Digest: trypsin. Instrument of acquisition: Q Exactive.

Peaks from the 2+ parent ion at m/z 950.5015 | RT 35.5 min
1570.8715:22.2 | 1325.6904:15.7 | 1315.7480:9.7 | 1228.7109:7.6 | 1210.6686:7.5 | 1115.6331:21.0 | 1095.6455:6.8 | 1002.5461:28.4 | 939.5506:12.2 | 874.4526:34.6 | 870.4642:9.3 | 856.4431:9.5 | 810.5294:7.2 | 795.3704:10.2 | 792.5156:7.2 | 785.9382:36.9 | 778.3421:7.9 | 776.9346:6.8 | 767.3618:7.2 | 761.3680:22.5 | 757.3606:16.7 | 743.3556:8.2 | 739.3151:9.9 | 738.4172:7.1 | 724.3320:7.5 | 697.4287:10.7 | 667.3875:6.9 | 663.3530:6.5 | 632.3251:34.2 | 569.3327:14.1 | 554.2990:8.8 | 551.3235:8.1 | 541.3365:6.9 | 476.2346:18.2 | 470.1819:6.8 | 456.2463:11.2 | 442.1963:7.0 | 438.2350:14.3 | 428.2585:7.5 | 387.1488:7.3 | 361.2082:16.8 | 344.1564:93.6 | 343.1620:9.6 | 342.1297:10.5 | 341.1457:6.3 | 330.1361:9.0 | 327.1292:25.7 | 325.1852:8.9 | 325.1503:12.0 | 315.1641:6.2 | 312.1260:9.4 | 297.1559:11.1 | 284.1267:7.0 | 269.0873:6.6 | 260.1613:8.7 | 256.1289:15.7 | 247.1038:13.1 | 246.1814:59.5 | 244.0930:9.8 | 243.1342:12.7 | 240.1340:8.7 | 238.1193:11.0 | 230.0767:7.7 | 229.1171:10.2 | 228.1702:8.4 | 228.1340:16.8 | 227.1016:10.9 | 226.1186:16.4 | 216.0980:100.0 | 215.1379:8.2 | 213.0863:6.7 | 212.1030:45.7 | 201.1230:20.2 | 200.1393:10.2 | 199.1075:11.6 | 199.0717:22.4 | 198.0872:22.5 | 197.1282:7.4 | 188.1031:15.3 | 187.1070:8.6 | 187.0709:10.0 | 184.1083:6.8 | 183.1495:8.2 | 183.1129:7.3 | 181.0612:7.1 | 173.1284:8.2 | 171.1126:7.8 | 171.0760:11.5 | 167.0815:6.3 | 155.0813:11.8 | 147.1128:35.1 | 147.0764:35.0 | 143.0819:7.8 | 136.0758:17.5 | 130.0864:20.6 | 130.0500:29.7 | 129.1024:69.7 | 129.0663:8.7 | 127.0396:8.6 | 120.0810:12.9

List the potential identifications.
1. NTNPGTSLLKLEGVDDVK [very strong, 99%]

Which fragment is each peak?
y1-H2O 129.1024, y1-NH3 130.0864, y1 147.1128, a2 188.1031, b2-H2O 198.0872, b2-NH3 199.0717, b2 216.0980, y2-H2O 228.1702, internal-PGT-H2O 238.1193, y2 246.1814, internal-PGT 256.1289, internal-PGTS 343.1620, y3 361.2082, internal-GVDD 387.1488, internal-PGTSL 456.2463, y4 476.2346, internal-PGTSLL 569.3327, y6 632.3251, b13++ 663.3530, y7-H2O 743.3556, y7 761.3680, b8-H2O 767.3618, y15-H2O++ 776.9346, y15++ 785.9382, y8-H2O 856.4431, y8 874.4526, y9 1002.5461, y10 1115.6331, y11 1228.7109, y12 1315.7480, y15 1570.8715

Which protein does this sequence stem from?
Ribosomal protein L35Ae (AA0117_g3987, A0A177DIP2, Alternaria alternata), residues 25 to 42.

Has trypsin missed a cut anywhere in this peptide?
1 skipped, after K10.